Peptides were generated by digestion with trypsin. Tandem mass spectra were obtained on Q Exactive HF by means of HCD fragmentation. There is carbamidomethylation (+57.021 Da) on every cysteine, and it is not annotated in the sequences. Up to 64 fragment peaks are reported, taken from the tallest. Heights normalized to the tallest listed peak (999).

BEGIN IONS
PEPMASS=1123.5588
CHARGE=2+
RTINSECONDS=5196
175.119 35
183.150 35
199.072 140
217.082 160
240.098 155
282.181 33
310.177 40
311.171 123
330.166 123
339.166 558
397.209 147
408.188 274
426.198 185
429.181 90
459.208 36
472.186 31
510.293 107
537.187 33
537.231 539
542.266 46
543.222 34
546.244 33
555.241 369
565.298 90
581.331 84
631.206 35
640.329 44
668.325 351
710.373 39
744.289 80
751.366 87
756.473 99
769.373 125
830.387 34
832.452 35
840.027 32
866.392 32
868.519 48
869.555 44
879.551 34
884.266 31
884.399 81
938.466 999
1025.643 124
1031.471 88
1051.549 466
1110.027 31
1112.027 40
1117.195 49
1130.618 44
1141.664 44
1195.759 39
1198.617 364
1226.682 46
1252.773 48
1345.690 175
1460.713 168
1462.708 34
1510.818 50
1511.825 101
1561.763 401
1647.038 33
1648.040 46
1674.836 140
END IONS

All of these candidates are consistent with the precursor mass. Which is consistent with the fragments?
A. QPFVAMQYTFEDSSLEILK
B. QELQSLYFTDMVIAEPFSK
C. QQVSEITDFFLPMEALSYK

C, i.e. QQVSEITDFFLPMEALSYK. Matched b and y ions stand at 0 for A, 1 for B and 12 for C.

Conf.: confident
Annotated peaks: int(SE-18) at 199.072 | int(SE) at 217.082 | b2-17 at 240.098 | y2 at 310.177 | int(SEI) at 330.166 | b3-17 at 339.166 | y3 at 397.209 | b4-17 at 426.198 | int(PMEA) at 429.181 | int(EITD) at 459.208 | y4 at 510.293 | int(PMEAL) at 542.266 | b5-17 at 555.241 | y5 at 581.331 | b6-17 at 668.325 | y6 at 710.373 | b7-17 at 769.373 | b8-17 at 884.399 | y8 at 938.466 | b9-17 at 1031.471 | y9 at 1051.549 | y10 at 1198.617 | y11 at 1345.690 | y12 at 1460.713 | y13 at 1561.763 | y14 at 1674.836